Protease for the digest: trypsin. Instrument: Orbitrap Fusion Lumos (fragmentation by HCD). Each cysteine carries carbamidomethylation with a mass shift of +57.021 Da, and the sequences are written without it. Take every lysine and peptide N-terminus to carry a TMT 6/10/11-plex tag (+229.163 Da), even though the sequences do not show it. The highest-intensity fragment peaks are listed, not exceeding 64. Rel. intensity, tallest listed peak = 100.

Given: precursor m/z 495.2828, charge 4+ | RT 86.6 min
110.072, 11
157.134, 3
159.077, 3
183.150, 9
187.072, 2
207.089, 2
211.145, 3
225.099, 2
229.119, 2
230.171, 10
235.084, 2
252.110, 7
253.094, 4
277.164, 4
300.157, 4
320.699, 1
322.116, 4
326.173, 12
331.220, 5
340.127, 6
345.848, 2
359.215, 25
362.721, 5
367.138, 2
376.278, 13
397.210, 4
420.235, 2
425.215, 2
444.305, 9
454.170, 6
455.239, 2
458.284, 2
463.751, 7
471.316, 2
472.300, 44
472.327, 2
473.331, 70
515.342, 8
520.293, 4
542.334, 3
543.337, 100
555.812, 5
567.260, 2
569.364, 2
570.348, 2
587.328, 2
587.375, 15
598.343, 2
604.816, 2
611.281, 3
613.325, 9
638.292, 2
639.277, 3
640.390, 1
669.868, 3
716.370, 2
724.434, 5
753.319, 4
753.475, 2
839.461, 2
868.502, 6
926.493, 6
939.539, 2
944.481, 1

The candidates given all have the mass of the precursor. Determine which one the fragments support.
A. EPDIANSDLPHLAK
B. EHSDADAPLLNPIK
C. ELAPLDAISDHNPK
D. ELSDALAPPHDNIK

C, which is ELAPLDAISDHNPK. Matched b and y ion counts: 2 for A, 2 for B, 20 for C and 3 for D.

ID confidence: near certain
Ions assigned: 376.278: y1 | 473.331: y2 | 587.375: y3 | 724.434: y4 | 362.721: y4^2+ | 839.461: y5 | 420.235: y5^2+ | 926.493: y6 | 463.751: y6^2+ | 520.293: y7^2+ | 555.812: y8^2+ | 613.325: y9^2+ | 669.868: y10^2+ | 359.215: b1 | 472.300: b2 | 543.337: b3 | 640.390: b4 | 753.475: b5 | 868.502: b6 | 939.539: b7 | 569.364: y3-18 | 570.348: y3-17 | 455.239: y6-17^2+ | 604.816: y9-17^2+ | 331.220: a1 | 444.305: a2 | 515.342: a3 | 159.077: internal DA-28 | 183.150: internal PL-28 | 187.072: internal DA | 211.145: internal PL | 225.099: internal DH-28 | 229.119: internal LD | 252.110: internal HN | 253.094: internal DH | 300.157: internal LDA | 322.116: internal SDH-18 | 326.173: internal PLD | 340.127: internal SDH | 367.138: internal DHN | 397.210: internal APLD | 454.170: internal SDHN | 110.072: immonium H | 230.171: cleaved tag